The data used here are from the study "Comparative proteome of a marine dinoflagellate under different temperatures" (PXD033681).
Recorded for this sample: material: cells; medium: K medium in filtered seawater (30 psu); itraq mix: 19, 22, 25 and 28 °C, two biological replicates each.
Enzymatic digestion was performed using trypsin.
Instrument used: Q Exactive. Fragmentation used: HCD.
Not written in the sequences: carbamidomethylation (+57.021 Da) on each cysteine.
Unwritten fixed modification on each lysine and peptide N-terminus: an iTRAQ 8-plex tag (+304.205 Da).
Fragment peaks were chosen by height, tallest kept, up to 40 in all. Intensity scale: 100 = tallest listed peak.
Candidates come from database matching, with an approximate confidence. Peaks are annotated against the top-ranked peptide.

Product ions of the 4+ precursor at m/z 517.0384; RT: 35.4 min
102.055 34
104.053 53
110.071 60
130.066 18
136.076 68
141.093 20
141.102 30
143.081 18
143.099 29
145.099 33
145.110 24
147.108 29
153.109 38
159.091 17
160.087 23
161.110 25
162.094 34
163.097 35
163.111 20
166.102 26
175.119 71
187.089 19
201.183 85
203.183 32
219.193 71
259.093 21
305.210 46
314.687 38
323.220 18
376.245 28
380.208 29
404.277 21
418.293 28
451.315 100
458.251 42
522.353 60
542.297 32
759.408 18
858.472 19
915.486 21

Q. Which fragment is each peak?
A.
y1 +K	451.315
y2 +A	522.353
b3^2 +HSV	314.687
b4 +M	759.408
b4^2	380.208
b5 +V	858.472
b6 +G	915.486
b6^2	458.251
b8^2 +PA	542.297
immonium E	102.055
immonium M	104.053
immonium H	110.071
cleaved tag	305.210

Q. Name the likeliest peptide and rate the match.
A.
#1 HSVMVGPALESMAK: 0.99

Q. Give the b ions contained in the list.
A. b3, b4, b5, b6 and b8.